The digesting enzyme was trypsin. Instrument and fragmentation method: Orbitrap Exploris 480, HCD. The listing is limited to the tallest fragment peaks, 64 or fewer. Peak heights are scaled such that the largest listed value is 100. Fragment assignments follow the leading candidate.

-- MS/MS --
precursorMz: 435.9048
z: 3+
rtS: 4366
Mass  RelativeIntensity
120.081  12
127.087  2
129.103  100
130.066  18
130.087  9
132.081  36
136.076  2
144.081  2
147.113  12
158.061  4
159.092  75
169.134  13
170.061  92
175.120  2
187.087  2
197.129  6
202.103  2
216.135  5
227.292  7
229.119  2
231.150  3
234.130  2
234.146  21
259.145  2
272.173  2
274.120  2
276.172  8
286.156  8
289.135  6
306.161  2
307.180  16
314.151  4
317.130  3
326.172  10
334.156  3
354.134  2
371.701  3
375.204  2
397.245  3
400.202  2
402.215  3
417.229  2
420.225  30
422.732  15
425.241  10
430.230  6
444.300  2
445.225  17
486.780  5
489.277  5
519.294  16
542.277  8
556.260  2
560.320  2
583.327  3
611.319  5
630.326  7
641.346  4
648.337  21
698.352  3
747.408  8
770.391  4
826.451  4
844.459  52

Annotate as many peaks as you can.
y1 (147.113); y2 (234.146); y3 (420.225); y4 (519.294); y5 (648.337); y6 (747.408); y7 (844.459); y7 2+ (422.732); y8 2+ (486.780); y9 2+ (560.320); b2 (334.156); y1-H2O (129.103); y1-NH3 (130.087); y2-H2O (216.135); y3-H2O (402.215); y3-NH3 2+ (202.103); y5-H2O (630.326); y7-H2O (826.451); b3-NH3 (445.225); b4-NH3 (542.277); b5-NH3 (641.346); b6-NH3 (770.391); a2 (306.161); precursor-NH3 3+ (430.230); int. PV-CO (169.134); int. PV (197.129); int. VE (229.119); int. WS (274.120); int. FK (276.172); int. VW (286.156); int. PVE (326.172); int. PVEV (425.241); int. PVEVW (611.319); int. PVEVWS (698.352); immonium F (120.081); immonium W (159.092)

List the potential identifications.
WFKPVEVWSK [99%]

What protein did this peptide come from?
Bms1-type G domain-containing protein (AN1_LOCUS3667, A0A654EGI8), residues 733 to 742; the same sequence is also encoded elsewhere (other genes: 3).

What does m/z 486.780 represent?
m/z 486.780 is assigned as y8 2+, that is, the last 8 residues (KPVEVWSK), charge 2+.